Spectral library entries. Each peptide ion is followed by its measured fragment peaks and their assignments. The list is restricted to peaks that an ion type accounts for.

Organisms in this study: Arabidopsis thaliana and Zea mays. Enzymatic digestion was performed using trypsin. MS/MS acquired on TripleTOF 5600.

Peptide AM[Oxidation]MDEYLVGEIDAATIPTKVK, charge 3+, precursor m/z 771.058
	219.083/584 b2
	229.124/153 internal ID
	245.078/146 internal DE
	327.199/226 internal PTK
	521.230/219 internal DEYL
	572.369/999 y5
	685.466/243 y6
	693.255/219 b6-CH4SO
	757.259/153 b6
	786.510/317 y7
	857.545/347 y8
	870.336/243 b7
	928.588/268 y9
	1043.625/347 y10
	1155.488/219 b10
	1342.768/219 y13
	1441.822/166 y14
	1937.838/202 b18
	2093.105/366 y19
Confidence: 0.98

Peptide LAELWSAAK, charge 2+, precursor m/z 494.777
	157.139/430 a2
	185.134/358 b2
	218.154/251 y2
	289.187/179 y3
	314.173/322 b3
	376.221/465 y4
	416.199/107 internal WSAA
	427.263/143 b4
	429.220/107 y8-H2O++
	562.292/643 y5
	675.385/789 y6
	786.412/143 y7-H2O
	804.418/639 y7
	875.473/999 y8
Confidence: 0.99

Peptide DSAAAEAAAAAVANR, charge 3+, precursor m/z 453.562
	143.082/173 internal AA
	185.061/173 b2-H2O
	272.124/173 internal AAE
	289.162/173 y2
	360.201/629 y3
	459.273/481 y4
	530.303/999 y5
	545.222/139 b6
	598.267/173 b7-H2O
	601.345/833 y6
	616.254/320 b7
	669.282/207 b8-H2O
	672.386/449 y7
	687.292/242 b8
	726.384/104 y8-NH3
	740.306/69 b9-H2O
	743.430/320 y8
	758.325/310 b9
	811.382/70 b10-H2O
	829.366/173 b10
Confidence: 0.99